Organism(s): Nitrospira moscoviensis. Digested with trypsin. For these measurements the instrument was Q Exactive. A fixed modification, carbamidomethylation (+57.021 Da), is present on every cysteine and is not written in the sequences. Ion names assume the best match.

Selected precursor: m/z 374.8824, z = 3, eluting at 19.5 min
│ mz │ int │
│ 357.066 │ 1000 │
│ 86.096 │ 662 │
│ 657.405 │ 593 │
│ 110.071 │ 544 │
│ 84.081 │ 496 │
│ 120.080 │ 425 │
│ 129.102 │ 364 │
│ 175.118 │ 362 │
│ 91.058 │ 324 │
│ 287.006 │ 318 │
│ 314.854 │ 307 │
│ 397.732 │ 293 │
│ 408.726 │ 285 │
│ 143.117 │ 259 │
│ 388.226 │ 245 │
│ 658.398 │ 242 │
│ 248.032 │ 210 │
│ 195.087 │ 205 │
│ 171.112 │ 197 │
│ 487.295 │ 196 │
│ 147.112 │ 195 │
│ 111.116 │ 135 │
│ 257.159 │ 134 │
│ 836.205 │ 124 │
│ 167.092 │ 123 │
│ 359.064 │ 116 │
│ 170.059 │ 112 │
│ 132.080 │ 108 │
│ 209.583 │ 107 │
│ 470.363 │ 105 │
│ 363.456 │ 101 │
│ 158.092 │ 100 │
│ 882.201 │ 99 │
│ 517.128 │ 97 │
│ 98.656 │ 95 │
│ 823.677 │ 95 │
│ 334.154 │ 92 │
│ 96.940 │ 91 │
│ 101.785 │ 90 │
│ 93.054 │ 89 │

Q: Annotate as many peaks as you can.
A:
* 86.096 = imm(L/I)
* 110.071 = imm(H)
* 143.117 = a2
* 158.092 = y1-NH3
* 171.112 = b2
* 175.118 = y1
* 257.159 = y2-NH3
* 388.226 = y4
* 397.732 = y8^2
* 487.295 = y5
* 657.405 = y7

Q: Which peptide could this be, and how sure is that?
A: VATGHGLVGGVR
Est. probability: 99%
Alternatives: nothing close

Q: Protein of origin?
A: acylphosphatase (NITMOv2_1140, A0A0K2G9C2), residues 42 to 53.

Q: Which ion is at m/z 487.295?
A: The peak at m/z 487.295 is the ion y5, which here means the last 5 residues (VGGVR), charge 1+.

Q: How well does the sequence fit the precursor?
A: The calculated m/z comes out at 374.8841, for an error of -4.6 ppm.

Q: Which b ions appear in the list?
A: b2.